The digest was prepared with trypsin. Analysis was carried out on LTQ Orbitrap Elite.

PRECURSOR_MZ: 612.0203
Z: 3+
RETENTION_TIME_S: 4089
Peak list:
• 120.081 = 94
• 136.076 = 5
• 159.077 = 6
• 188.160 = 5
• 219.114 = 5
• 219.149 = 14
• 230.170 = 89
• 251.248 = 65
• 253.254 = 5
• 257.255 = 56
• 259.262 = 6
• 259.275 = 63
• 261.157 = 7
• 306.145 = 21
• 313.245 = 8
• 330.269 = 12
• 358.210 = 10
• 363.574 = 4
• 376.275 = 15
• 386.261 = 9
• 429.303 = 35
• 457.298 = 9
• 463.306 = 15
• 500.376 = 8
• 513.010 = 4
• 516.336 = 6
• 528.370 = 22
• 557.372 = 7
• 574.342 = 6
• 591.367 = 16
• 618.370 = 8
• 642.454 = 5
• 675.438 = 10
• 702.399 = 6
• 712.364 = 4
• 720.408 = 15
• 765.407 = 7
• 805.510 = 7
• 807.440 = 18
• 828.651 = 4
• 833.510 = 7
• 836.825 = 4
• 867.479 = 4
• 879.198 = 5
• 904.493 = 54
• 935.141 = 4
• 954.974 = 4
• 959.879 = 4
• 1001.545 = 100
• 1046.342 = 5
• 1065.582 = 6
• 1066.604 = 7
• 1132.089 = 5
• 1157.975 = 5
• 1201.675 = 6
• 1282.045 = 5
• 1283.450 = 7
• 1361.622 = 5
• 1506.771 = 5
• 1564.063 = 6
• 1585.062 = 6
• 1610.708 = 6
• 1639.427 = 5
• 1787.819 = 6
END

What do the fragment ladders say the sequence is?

The neutral mass calculated from the precursor m/z 612.0203 and charge 3+ is 1833.039 Da.

y series, C-terminal residue first, counted from water plus a proton (19.018):
y1 376.275: +357.257 = K(+229.16)
y2 463.306: +87.031 = S
y3 591.367: +128.061 = Q
y4 720.408: +129.041 = E
y5 807.440: +87.032 = S
y6 904.493: +97.053 = P
y7 1001.545: +97.052 = P
Taking the last y ion from MH+ leaves 832.50 = a gap of unknown composition

b-ion series, N-terminus onward, starting at 1.007 (a proton):
b2 159.077: +158.070 = perhaps A + S, or G + T (order unknown)
b3 306.145: +147.068 = F
b ion 833.510: +527.365 = a gap of unknown composition

Partial sequence: (158.070 Da)F(527.365 Da)PPSEQSK[TMT6plex].

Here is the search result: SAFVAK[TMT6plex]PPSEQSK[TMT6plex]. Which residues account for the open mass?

Gap 158.070 -> SA (158.069)
Gap 527.365 -> VAK[TMT6plex] (527.363)
Total: 1833.040 Da calculated, 1833.039 Da from the precursor.

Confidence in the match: 99%
Peaks accounted for:
1001.55,y7
120.08,imm(F)
230.17,cleaved tag
904.49,y6
528.37,int VAK[TMT6plex]
306.15,b3
807.44,y5
591.37,y3
463.31,y2
376.28,y1
720.41,y4
675.44,int FVAK[TMT6plex]
805.51,a6
833.51,b6
574.34,y3-NH3
159.08,b2
702.40,y4-H2O